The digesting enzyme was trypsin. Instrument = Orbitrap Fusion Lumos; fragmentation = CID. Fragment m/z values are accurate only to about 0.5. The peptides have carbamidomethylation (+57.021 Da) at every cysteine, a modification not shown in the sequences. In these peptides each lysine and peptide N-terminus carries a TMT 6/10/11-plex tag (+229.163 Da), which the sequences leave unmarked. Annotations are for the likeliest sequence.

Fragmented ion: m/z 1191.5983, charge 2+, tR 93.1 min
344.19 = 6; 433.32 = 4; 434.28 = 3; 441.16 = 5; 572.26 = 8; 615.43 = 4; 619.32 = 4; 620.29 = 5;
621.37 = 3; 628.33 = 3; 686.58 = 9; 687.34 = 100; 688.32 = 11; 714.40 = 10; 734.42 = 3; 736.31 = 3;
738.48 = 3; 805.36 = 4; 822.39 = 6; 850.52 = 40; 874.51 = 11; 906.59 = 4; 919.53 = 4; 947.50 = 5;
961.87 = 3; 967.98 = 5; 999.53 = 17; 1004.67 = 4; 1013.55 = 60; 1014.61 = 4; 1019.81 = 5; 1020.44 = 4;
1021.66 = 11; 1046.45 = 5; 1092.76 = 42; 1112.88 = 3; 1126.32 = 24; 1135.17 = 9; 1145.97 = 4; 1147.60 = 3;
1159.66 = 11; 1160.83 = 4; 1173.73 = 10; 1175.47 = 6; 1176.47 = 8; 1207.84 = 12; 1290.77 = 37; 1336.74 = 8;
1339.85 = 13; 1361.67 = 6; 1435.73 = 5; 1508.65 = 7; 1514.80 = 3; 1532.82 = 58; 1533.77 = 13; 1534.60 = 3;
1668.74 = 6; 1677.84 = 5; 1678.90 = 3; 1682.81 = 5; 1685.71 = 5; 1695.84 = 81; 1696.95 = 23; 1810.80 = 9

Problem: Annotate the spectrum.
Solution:
y4	714.40
y5 +C	874.51
y6 +F	1021.66
y7 +A	1092.76
y8 +D	1207.84
y9 +E	1336.74
y10 +V	1435.73
y11 +P	1532.82
y12 +Y	1695.84
y13 +D	1810.80
b1 +N	344.19
b2 +P	441.16
b3 +M	572.26
b4 +D	687.34
b5 +Y	850.52
b6 +P	947.50
b7 +V	1046.45
b8 +E	1175.47
b9 +D	1290.77
b10 +A	1361.67
b11 +F	1508.65
b12 +C	1668.74
b13++ +K	1013.55
b15++ +PQ	1126.32
y11-H2O	1514.80
y12-H2O	1677.84
a5	822.39
a6	919.53
a8	1147.60
b4 isotope	688.32
y11 isotope	1533.77
y12 isotope	1696.95

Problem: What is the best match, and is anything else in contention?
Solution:
  NPMDYPVEDAFCKPQL (0.99)

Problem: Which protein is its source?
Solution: Retinoic acid-induced protein 3 (GPRC5A, Q8NFJ5), residues 273 to 288.